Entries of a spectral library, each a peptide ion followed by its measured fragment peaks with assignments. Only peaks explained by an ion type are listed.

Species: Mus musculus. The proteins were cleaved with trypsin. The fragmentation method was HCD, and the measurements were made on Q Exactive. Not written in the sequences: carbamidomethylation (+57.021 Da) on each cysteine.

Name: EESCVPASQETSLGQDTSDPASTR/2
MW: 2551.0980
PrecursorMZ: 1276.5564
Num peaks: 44
175.12 4 y1
241.08 6 b2-H2O
248.07 5 internal SC
256.13 5 internal PAS
259.09 4 b2
276.17 4 y2
327.13 3 internal SQE-H2O
328.11 6 b3-H2O
345.14 5 internal SQE
346.12 5 b3
347.14 4 internal SCV
363.20 8 y3
384.19 6 internal PASQ
476.18 2 internal ESCV
488.14 9 b4-H2O
506.16 9 b4
513.23 10 internal PASQE
531.29 100 y5
577.23 6 a5
587.21 5 b5-H2O
605.22 10 b5
614.28 6 internal PASQET
646.32 6 y6
733.35 5 y7
834.39 15 y8
860.34 3 b8
949.43 12 y9
965.45 4 y19-H2O 2+
965.94 9 y19-NH3 2+
974.45 25 y19 2+
1023.98 3 y20 2+
1077.48 5 y10
1134.50 35 y11
1247.58 12 y12
1334.62 15 y13
1435.67 15 y14
1564.71 12 y15
1692.78 6 y16
1779.80 13 y17
1850.81 5 y18
1929.86 4 y19-H2O
1930.87 8 y19-NH3
1947.89 75 y19
2046.94 2 y20
Estimated probability: 99%